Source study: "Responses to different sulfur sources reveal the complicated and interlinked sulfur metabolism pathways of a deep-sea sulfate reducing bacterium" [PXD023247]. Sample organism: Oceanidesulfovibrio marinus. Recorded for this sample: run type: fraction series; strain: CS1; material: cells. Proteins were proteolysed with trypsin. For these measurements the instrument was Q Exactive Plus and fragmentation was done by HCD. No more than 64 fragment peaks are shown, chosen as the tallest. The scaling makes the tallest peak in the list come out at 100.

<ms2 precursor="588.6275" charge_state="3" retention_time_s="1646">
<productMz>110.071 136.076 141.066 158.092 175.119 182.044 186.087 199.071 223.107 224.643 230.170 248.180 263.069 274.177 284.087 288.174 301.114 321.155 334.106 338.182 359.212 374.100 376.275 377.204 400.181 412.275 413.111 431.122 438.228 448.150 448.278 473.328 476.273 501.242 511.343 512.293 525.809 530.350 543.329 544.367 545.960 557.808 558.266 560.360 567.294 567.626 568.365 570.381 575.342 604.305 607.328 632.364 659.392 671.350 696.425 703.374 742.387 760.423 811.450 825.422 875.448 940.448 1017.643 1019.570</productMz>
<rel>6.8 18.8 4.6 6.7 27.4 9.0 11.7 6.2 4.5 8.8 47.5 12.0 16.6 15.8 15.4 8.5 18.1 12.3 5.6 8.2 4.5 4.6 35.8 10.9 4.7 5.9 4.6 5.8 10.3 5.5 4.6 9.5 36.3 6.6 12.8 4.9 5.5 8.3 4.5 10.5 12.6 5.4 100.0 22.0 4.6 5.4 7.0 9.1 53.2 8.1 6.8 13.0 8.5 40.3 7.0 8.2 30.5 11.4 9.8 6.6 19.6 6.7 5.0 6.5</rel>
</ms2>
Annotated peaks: y1 = 175.119, y2 = 338.182, y3 = 501.242, y4 = 558.266, y5 = 671.350, y6 = 742.387, b1 = 377.204, b2 = 476.273, b3 = 575.342, b4 = 632.364, b5 = 760.423, b6 = 875.448, y1-NH3 = 158.092, y2-NH3 = 321.155, y7-CH4SO = 825.422, y8-CH4SO = 940.448, b2-CH4SO = 412.275, b3-CH4SO = 511.343, b4-CH4SO = 568.365, b5-CH4SO = 696.425, b6-CH4SO = 811.450, a2 = 448.278, prec-CH4SO^3+ = 567.294, internal-GQ = 186.087, internal-DM(+15.99) = 263.069, internal-GQD = 301.114, internal-DM(+15.99)A = 334.106, internal-VGQD = 400.181, internal-GQDM(+15.99) = 448.150, imm. Y = 136.076, intact tag = 230.170, prec-CH4SO^3+ isotope = 567.626
Call: (+229.16)-M(+15.99)VVGQDM(+15.99)AIGYYR
Reliability: almost certain, 99%
Molecular formula: C74[13C]4H123N18[15N]O23S2
Precursor mass error: +1.2 ppm
Cleavages seen: 12 of 12
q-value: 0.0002
Protein match: Bacteriocin (DQK91_03030, A0A6P1ZMJ8)
Taxon: Oceanidesulfovibrio marinus
Observed mass: 1762.861 Da